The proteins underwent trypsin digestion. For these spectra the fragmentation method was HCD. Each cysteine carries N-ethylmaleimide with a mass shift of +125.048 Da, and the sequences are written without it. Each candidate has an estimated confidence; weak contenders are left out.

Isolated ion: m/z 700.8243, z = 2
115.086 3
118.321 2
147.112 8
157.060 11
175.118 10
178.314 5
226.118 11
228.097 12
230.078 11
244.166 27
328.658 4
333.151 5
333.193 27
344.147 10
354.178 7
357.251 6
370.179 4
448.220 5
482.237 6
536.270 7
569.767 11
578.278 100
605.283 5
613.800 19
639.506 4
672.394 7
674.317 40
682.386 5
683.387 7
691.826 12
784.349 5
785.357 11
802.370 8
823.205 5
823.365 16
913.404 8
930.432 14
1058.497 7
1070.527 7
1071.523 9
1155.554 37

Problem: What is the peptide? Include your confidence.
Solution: SSAPQQQPEDWK
Confidence: 0.99

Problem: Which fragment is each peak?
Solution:
| m/z | ion |
|---|---|
| 147.112 | y1 |
| 333.193 | y2 |
| 448.220 | y3 |
| 674.317 | y5 |
| 802.370 | y6 |
| 930.432 | y7 |
| 1058.497 | y8 |
| 1155.554 | y9 |
| 578.278 | y9(2+) |
| 613.800 | y10(2+) |
| 784.349 | y6-H2O |
| 785.357 | y6-NH3 |
| 913.404 | y7-NH3 |
| 569.767 | y9-NH3(2+) |
| 605.283 | y10-NH3(2+) |
| 157.060 | b2-H2O |
| 228.097 | b3-H2O |
| 691.826 | p-H2O(2+) |
| 226.118 | int(PQ) |
| 354.178 | int(PQQ) |
| 482.237 | int(PQQQ) |

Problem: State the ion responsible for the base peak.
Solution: That peak, m/z 578.278, is y9(2+): the last 9 residues (PQQQPEDWK), charge 2+.

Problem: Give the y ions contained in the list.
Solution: y1, y2, y3, y5, y6, y7, y8, y9 and y10.